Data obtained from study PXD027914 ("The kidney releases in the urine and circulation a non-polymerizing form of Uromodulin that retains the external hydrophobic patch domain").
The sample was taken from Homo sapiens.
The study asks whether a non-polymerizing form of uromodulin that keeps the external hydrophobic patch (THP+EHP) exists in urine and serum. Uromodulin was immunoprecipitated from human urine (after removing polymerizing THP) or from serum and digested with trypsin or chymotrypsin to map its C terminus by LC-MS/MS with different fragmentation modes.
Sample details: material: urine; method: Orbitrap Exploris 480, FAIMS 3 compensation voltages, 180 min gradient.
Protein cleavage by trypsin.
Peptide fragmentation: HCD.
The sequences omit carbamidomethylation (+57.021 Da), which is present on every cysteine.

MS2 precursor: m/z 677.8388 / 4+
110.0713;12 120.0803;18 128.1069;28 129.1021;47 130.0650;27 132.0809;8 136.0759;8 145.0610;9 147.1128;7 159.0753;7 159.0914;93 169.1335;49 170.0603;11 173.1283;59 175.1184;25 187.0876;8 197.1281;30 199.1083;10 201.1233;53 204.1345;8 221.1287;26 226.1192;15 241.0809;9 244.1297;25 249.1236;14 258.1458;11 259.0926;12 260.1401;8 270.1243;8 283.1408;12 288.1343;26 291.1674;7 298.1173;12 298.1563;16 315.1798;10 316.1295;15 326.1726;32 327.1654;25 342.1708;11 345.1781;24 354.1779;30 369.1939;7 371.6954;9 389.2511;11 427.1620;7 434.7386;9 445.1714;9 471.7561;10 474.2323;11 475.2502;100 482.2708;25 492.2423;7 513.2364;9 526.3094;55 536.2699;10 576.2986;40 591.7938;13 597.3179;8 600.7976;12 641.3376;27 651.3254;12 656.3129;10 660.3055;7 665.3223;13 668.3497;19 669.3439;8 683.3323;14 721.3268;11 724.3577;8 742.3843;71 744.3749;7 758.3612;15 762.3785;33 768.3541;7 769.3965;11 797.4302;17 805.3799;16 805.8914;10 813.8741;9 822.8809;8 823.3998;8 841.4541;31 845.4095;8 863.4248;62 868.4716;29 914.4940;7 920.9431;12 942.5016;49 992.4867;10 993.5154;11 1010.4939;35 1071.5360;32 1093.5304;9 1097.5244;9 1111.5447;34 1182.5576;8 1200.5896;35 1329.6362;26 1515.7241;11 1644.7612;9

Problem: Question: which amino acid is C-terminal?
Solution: Residue: arginine (R).

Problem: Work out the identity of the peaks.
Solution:
ion	m/z
imm. H	110.0713
imm. W	159.0914
int PV-CO	169.1335
a2	173.1283
y1	175.1184
int PV	197.1281
b2	201.1233
int PQ	226.1192
int EE-H2O	241.0809
int EE	259.0926
int TW-CO	260.1401
int TW-H2O	270.1243
int PQG	283.1408
int TW	288.1343
int EW-H2O	298.1173
int WK	315.1798
int EW	316.1295
int PVE	326.1726
int PQGA	354.1779
b3-H2O	369.1939
y6²⁺	371.6954
y3	389.2511
int EWE-H2O	427.1620
b8²⁺	434.7386
int EWE	445.1714
y8²⁺	471.7561
y4	526.3094
y9²⁺	536.2699
y10-H2O²⁺	591.7938
b11²⁺	597.3179
y10²⁺	600.7976
y5	641.3376
y11-H2O²⁺	656.3129
y11²⁺	665.3223
y6	742.3843
y12²⁺	758.3612
b7	797.4302
y13-H2O²⁺	813.8741
y13²⁺	822.8809
y7	841.4541
b22³⁺	845.4095
b8	868.4716
y15²⁺	920.9431
y8	942.5016
y9	1071.5360
y19²⁺	1097.5244
y10	1200.5896
y11	1329.6362
y12	1515.7241
y13	1644.7612

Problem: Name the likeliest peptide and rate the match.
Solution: VTWKPQGAPVEWEEETVTN(deam)HTLR - almost certain, 99%

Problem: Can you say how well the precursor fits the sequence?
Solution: Error in ppm: +0.7 (calculated m/z 677.8383).